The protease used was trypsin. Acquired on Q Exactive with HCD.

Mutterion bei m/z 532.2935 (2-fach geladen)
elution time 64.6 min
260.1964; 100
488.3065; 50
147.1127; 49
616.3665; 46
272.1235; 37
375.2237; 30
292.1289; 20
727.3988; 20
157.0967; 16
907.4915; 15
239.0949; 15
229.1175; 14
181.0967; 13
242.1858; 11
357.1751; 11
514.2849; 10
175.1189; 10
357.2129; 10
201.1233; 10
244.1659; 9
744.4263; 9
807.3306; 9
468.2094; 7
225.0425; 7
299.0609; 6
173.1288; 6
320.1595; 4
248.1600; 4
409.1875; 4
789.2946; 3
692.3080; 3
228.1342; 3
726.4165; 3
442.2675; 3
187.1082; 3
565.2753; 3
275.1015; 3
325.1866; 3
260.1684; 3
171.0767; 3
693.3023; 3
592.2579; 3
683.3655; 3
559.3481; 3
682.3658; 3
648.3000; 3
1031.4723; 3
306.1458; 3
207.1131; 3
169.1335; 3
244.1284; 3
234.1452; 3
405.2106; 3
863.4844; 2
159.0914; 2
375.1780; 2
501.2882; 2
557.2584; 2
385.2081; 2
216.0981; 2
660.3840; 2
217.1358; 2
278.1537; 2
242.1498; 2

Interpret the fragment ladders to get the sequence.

Precursor: m/z 532.2935; charge: 2+; neutral mass: 1062.572 Da.

y series from the C-terminal end, starting value H2O + H+ (19.018):
y1 147.1127: +128.0949 = K
y2 260.1964: +113.0837 = L/I
y3 375.2237: +115.0273 = D
y4 488.3065: +113.0828 = L/I
y5 559.3481: +71.0416 = A
y6 616.3665: +57.0184 = G
y7 744.4263: +128.0598 = Q
y8 907.4915: +163.0652 = Y
The whole peptide (MH+) lies 156.09 above the last y ion, matching tentatively R, or G + V, order unknown

b-ion series, N-terminus onward, starting at 1.007 (a proton):
b ion 157.0967: +156.0894 = tentatively R, or G + V, order unknown
b ion 320.1595: +163.0628 = Y

What the steps support is [gap 156.0894]YQGALDLK; they leave the rest open. I and L are not distinguished.

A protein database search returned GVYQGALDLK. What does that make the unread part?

- GV: calculated 156.090, observed 156.0894
Whole peptide: calculated 1062.571 Da, measured 1062.572.

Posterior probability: 99%
Assigned peaks: y1 (147.11) | b2 (157.10) | internal LD-CO (201.12) | internal LD (229.12) | internal GAL (242.15) | y2-H2O (242.19) | y2 (260.20) | internal YQ (292.13) | b3 (320.16) | internal GALD (357.18) | y3-H2O (357.21) | y3 (375.22) | y4 (488.31) | y5 (559.35) | y6 (616.37) | y7-H2O (726.42) | y7-NH3 (727.40) | y7 (744.43) | y8 (907.49)